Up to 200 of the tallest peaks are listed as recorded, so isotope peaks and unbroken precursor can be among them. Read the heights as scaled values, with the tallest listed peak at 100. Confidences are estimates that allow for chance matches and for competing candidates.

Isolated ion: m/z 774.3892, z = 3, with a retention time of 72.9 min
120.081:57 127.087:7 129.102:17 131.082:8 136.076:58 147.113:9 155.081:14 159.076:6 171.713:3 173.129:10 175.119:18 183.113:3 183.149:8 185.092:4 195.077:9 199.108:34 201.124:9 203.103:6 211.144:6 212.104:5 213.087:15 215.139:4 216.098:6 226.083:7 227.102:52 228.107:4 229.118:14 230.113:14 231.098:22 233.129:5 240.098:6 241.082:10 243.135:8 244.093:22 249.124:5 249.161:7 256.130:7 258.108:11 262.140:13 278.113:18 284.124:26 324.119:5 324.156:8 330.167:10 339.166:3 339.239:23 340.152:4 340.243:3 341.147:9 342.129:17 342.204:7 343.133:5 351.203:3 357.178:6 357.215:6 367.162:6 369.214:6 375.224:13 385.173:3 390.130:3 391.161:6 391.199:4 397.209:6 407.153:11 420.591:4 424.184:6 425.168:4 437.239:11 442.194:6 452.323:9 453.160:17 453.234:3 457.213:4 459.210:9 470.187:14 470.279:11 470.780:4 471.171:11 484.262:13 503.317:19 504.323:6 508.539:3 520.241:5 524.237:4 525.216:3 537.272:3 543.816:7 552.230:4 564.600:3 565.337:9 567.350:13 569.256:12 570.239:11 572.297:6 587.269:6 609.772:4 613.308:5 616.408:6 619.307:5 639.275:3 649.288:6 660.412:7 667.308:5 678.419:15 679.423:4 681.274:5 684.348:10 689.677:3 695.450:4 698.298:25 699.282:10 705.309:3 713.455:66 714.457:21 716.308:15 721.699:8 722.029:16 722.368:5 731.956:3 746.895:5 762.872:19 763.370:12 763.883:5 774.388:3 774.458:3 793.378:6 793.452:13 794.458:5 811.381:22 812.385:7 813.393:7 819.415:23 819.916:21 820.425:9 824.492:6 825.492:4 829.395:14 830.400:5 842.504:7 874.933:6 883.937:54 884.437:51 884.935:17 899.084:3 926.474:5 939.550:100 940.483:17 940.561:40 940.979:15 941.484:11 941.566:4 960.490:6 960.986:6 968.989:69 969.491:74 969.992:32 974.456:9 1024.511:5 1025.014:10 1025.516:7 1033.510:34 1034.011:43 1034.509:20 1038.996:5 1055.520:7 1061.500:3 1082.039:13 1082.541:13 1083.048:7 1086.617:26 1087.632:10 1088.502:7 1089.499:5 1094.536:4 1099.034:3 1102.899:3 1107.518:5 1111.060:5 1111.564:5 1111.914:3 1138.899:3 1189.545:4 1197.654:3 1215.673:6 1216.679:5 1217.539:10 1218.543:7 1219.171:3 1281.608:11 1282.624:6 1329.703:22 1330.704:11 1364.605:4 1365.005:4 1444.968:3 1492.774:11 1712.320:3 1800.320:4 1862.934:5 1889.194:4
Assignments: 175.119 is y1; 484.262 is y4; 613.308 is y5; 684.348 is y6; 813.393 is y7; 926.474 is y8; 1055.520 is y9; 1281.608 is y11; 762.872 is y13++; 883.937 is y15++; 940.483 is y16++; 968.989 is y17++; 1033.510 is y18++; 1082.039 is y19++; 721.699 is y19+++; 159.076 is b2; 256.130 is b3; 385.173 is b4; 442.194 is b5; 819.415 is b15++; 667.308 is y6-NH3; 874.933 is y15-H2O++; 1862.934 is y16-NH3; 960.490 is y17-NH3++; 1024.511 is y18-H2O++; 367.162 is b4-H2O; 424.184 is b5-H2O; 537.272 is b6-H2O; 131.082 is a2; 357.178 is a4; 774.388 is p+++; 284.124 is internal-GPE; 330.167 is internal-EIS; 341.147 is internal-GPEG; 397.209 is internal-PEGI; 722.029 is y19+++ M+1; 722.368 is y19+++ M+2; 763.370 is y13++ M+1; 819.916 is b15++ M+1; 884.437 is y15++ M+1; 884.935 is y15++ M+2; 940.979 is y16++ M+1; 941.484 is y16++ M+2; 960.986 is y17-NH3++ M+1; 969.491 is y17++ M+1; 969.992 is y17++ M+2; 1025.014 is y18-H2O++ M+1; 1025.516 is y18-H2O++ M+2; 1034.011 is y18++ M+1; 1034.509 is y18++ M+2; 1082.541 is y19++ M+1; 1083.048 is y19++ M+2
ID: TGPEGIEISRPEELEAEATHR
Reliability: probable, 90%
Chemical formula: C97H157N29O37
Calculated mass: 2320.1295 Da
Cleavages seen: 14 of 20
Taxon: Homo sapiens
Observed mass: 2320.146 Da
Apparently also in the isolation window: QETEVELYNEFPEPIKLDK [z=3] - 147.113 is y1; 258.108 is b2; 262.140 is y2; 375.224 is y3; 503.317 is y4; 587.269 is b5; 616.408 is y5; 713.455 is y6; 716.308 is b6; 829.395 is b7; 842.504 is y7; 939.550 is y8; 1086.617 is y9; 1329.703 is y11; 1492.774 is y12

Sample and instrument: Sample: Homo sapiens. Recorded for this sample: clinical group: histologically normal; time: adult; material: frontal cortex; extract: basic reversed-phase peptide fractionation; method: basic reversed-phase fractionation, LTQ Orbitrap Elite; fraction: 04. Fragmentation technique: HCD.